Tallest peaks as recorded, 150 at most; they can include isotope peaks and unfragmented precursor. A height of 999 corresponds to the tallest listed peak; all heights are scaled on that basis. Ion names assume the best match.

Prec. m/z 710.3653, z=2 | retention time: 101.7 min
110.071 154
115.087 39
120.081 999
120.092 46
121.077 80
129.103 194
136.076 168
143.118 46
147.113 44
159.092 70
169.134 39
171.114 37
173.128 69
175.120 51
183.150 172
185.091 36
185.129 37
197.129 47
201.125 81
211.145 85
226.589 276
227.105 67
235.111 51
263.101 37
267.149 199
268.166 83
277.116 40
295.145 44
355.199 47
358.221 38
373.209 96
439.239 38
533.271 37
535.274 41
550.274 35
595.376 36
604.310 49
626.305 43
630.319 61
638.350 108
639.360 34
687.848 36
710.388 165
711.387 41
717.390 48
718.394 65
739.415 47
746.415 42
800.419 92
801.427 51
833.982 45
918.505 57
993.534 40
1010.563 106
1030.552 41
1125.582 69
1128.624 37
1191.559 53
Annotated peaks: y1 +K 147.113, y3 +PE 373.209, y8 800.419, y10 +PL 1010.563, y11 +D 1125.582, b2 +FF 295.145, y1-18 129.103, y3-18 355.199, y10-17 993.534, a2 267.149, int. PLG 268.166, imm(F) 120.081, y8 iso1 801.427
Peptide: FFDPLGLAADPEK (near certain)
Matched intensity: 41% | Cleavages seen: 5 of 12 | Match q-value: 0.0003 | Precursor neutral mass: 1418.716 Da | Order not shown by the fragments: P4-L5, G6-D10, P11-E12

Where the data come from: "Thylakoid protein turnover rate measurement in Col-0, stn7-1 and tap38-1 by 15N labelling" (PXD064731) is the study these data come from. Sample source (organism): Arabidopsis thaliana. The sample: strain: Col-0; genotype: wild type; treatment: 15N metabolic labelling. Proteins were subjected to digestion with trypsin. Instrument used: Orbitrap Exploris 240. Fragmentation used: HCD.